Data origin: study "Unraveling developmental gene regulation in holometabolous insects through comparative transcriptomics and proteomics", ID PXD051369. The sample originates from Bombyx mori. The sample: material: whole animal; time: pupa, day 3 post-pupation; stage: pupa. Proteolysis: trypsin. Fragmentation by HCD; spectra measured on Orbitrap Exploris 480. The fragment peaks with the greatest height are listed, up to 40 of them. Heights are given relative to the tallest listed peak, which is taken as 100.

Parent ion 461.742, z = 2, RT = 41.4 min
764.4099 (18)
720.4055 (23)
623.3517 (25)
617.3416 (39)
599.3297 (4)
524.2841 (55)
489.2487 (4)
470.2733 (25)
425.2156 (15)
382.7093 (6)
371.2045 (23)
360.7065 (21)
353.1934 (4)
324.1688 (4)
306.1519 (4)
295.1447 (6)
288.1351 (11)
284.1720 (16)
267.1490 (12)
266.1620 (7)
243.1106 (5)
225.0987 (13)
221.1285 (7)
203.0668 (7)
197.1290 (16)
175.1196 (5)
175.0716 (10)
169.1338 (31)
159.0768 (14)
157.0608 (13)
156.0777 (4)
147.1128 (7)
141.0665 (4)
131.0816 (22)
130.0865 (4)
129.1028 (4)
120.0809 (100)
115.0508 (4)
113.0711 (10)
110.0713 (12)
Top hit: GTFFVSHK
Confidence in the match: confident
Formula: C44H63N11O11 | Explained intensity: 58% | Cleavages seen: 6 of 7 | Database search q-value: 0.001
Peak assignments: 147.1128: y1+ | 284.1720: y2+ | 371.2045: y3+ | 470.2733: y4+ | 617.3416: y5+ | 764.4099: y6+ | 382.7093: y6++ | 159.0768: b2+ | 129.1028: y1-H2O+ | 130.0865: y1-NH3+ | 266.1620: y2-H2O+ | 267.1490: y2-NH3+ | 353.1934: y3-H2O+ | 599.3297: y5-H2O+ | 141.0665: b2-H2O+ | 288.1351: b3-H2O+ | 131.0816: a2+ | 225.0987: internal-SH | 295.1447: internal-FF | 324.1688: internal-VSH | 110.0713: imm H | 120.0809: imm F
Looks chimeric with: SDPVVSYR/2 at m/z 461.74, with 175.1196: y1+ | 203.0668: b2+ | 425.2156: y3+ | 524.2841: y4+ | 623.3517: y5+ | 720.4055: y6+